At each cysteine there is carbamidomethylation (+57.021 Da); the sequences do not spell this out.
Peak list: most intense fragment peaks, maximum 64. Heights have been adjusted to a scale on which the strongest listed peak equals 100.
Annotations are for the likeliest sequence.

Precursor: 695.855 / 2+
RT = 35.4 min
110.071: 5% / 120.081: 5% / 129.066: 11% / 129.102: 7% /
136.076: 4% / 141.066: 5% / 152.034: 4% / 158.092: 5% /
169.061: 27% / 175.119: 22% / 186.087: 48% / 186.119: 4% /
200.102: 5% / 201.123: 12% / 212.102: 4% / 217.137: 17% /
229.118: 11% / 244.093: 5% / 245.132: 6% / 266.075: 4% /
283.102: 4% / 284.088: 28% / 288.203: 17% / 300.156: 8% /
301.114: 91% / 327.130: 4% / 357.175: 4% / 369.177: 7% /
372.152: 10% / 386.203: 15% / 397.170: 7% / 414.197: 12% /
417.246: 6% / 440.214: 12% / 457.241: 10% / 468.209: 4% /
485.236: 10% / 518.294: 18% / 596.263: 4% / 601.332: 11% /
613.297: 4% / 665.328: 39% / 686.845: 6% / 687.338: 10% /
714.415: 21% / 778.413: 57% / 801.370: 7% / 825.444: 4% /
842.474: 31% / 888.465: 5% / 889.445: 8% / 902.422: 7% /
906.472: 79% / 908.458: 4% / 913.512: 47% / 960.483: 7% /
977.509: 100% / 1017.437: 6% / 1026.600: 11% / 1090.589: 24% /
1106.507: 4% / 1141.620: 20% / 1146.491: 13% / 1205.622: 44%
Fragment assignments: y1 at 175.119, y2 at 288.203, y3 at 417.246, y4 at 518.294, y5 at 665.328, y6 at 778.413, y7 at 906.472, y8 at 977.509, y9 at 1090.589, y10 at 1205.622, b2 at 186.087, b3 at 301.114, b4 at 414.197, b5 at 485.236, b6 at 613.297, y5-CH4SO at 601.332, y6-CH4SO at 714.415, y7-CH4SO at 842.474, y7-H2O at 888.465, y7-NH3 at 889.445, y8-CH4SO at 913.512, y8-NH3 at 960.483, y9-CH4SO at 1026.600, y10-CH4SO at 1141.620, b2-NH3 at 169.061, b3-H2O at 283.102, b3-NH3 at 284.088, b4-NH3 at 397.170, b5-NH3 at 468.209, b6-NH3 at 596.263, a2 at 158.092, a4 at 386.203, a5 at 457.241, precursor-H2O^2 at 686.845, precursor-NH3^2 at 687.338, internal AQ at 200.102, internal DL-CO at 201.123, internal DL at 229.118, internal QD at 244.093, internal DLA at 300.156, internal QDL at 357.175
Sequence: GQDLAQLM[Oxidation]TEIR (confident, 99%)
Modified residues: oxidation on M8
Monoisotopic mass: 1389.6922 Da
Explained intensity: 85%
Bond coverage: 10 of 11
Order not shown by the fragments: G1-Q2

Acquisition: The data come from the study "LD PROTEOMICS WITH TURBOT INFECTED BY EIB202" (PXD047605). The material is from Scophthalmus maximus. Turbot were injected intraperitoneally with PBS, live Edwardsiella piscicida EIB202, or inactivated EIB202 to test how immune stimulation changes the liver lipid droplet proteome. Liver lipid droplets were isolated 48 hours after injection and analysed by label-free quantitative proteomics. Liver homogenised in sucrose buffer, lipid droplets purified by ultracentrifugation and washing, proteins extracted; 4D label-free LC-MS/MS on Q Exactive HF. The sample: material: liver lipid droplets; time: 48 hours post-injection; treatment: PBS injection (control). Proteins were digested with trypsin. For these measurements the instrument was Q Exactive HF and fragmentation was done by HCD.